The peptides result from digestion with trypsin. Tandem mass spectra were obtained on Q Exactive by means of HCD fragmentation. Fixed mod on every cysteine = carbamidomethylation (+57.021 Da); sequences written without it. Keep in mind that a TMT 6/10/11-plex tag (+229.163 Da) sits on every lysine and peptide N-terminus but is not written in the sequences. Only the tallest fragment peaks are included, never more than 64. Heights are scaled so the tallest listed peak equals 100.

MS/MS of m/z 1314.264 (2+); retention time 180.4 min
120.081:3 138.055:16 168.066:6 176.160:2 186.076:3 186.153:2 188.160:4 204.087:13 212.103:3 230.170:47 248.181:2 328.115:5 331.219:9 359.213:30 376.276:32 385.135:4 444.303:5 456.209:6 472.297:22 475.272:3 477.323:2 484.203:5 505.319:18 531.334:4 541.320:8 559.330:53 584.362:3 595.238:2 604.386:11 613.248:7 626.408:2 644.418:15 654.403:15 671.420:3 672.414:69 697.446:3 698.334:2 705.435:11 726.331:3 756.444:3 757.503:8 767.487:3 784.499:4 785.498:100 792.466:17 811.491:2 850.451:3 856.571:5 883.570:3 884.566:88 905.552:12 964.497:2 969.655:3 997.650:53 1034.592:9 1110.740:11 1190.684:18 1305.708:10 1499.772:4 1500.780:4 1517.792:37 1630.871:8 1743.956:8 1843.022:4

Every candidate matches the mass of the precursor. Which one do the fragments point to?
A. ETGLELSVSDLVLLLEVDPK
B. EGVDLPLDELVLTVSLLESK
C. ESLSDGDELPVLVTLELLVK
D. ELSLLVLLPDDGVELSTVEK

D (ELSLLVLLPDDGVELSTVEK).

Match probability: 99%
Identified fragments: 785.498 b5+; 884.566 b6+; 672.414 b4+; 997.650 b7+; 559.330 b3+; 230.170 tag ion; 1517.792 y12+; 376.276 y1+; 359.213 b1+; 472.297 b2+; 505.319 y2+; 1190.684 y9+; 792.466 y5+; 654.403 b4-H2O+; 644.418 a4+; 905.552 y6+; 604.386 y3+; 1110.740 b8+; 705.435 y4+; 1305.708 y10+; 331.219 a1+; 1034.592 y7+; 757.503 a5+; 541.320 b3-H2O+; 1630.871 y13+; 1743.956 y14+; 613.248 PDDGVE internal; 444.303 a2+; 328.115 PDD internal; 484.203 PDDGV internal; 856.571 a6+; 1500.780 y12-H2O+ M+1; 531.334 a3+; 1499.772 y12-H2O+; 385.135 PDDG internal; 1843.022 y15+; 767.487 b5-H2O+; 969.655 a7+